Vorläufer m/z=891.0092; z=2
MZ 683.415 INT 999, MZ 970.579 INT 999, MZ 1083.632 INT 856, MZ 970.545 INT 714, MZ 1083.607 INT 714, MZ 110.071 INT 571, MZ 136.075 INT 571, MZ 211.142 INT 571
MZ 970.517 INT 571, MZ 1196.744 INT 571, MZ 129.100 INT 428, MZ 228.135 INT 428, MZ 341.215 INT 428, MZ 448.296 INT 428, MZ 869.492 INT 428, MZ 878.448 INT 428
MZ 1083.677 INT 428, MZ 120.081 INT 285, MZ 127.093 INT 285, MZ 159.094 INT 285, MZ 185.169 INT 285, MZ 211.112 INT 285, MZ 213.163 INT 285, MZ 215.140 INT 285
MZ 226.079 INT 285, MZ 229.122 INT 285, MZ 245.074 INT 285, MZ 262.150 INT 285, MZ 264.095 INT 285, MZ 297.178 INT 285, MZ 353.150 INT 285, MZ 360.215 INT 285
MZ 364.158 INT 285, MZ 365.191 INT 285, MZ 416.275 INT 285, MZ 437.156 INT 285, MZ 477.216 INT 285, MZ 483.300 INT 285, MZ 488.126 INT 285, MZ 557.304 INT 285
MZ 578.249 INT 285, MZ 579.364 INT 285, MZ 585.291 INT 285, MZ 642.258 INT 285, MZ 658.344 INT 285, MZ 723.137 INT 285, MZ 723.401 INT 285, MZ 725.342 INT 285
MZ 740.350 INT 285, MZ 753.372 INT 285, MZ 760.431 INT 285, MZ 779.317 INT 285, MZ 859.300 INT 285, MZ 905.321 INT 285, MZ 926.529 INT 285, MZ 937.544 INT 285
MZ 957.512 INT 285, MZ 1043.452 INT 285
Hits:
- LDENLLITWPGIQLR [99%]
Chemical formula: C82H133N21O23
Error: +8.7 ppm
Explained intensity: 25%
Bond coverage: 7 of 14
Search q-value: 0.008
Measured neutral mass: 1780.004 Da
Residues the ladder does not order: L1-D2, E3-L5, P10-I12, Q13-R15
Fragment assignments: 416.28 (y3), 683.42 (y6), 869.49 (y7), 970.55 (y8), 1083.63 (y9), 1196.74 (y10), 229.12 (b2), 585.29 (b5), 211.11 (b2-H2O), 341.22 (NLL internal), 159.09 (imm. W)

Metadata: The biological source of the sample is Cannabis sativa. The sample: material: hypocotyl; treatment: control. Proteins were subjected to digestion with trypsin. How were the spectra acquired? On TripleTOF 6600, using CID.